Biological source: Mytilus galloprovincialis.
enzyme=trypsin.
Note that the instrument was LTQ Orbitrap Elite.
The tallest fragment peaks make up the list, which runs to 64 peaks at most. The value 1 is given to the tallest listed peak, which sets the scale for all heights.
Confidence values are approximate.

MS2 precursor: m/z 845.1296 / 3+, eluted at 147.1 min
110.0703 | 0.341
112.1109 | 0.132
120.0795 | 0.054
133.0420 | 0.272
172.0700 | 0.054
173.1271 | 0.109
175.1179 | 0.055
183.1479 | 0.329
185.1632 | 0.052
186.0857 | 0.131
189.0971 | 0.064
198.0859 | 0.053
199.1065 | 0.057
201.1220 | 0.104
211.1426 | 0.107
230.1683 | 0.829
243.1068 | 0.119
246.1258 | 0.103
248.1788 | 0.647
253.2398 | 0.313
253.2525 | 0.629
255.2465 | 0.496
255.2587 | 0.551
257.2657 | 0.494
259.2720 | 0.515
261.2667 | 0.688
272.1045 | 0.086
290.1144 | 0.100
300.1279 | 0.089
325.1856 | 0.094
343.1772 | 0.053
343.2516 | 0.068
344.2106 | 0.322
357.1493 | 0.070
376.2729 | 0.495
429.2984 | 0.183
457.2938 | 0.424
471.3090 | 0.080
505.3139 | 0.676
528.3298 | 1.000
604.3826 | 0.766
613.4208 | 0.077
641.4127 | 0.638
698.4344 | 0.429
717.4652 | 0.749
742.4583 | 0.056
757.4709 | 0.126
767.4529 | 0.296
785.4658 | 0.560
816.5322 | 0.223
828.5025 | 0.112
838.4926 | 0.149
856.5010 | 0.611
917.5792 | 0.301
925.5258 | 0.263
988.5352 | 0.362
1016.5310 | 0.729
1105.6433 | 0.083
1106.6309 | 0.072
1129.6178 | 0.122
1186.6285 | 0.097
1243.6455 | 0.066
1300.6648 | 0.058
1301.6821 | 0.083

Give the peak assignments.
b3: 528.33
whole tag: 230.17
y3: 604.38
y4: 717.47
b8: 1016.53
y2: 505.31
b4: 641.41
b7: 856.50
b6: 785.47
y1: 376.27
b5: 698.43
b2: 457.29
a8: 988.54
b1: 344.21
y6: 917.58
b6-H2O: 767.45
C(cam) immonium: 133.04
y5: 816.53
a2: 429.30
b7-H2O: 838.49
internal GQ: 186.09
a6: 757.47
b9: 1129.62
internal GGQ: 243.11
a7: 828.50
internal TV-CO: 173.13
internal TV: 201.12
internal GMT: 290.11
b10: 1186.63
internal GGGQ: 300.13
internal GMT-H2O: 272.10
y8: 1105.64
a4: 613.42
b11: 1243.65
internal GGG: 172.07

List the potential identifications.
{"(+229.16)-NIALGSAC(+57.02)IGGGQGMTVIVEK(+229.16)": "99%"}

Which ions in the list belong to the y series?
y1, y2, y3, y4, y5, y6 and y8.

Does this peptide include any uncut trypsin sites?
None present.

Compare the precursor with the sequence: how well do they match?
Calculated m/z: 845.1343; error: -5.5 ppm.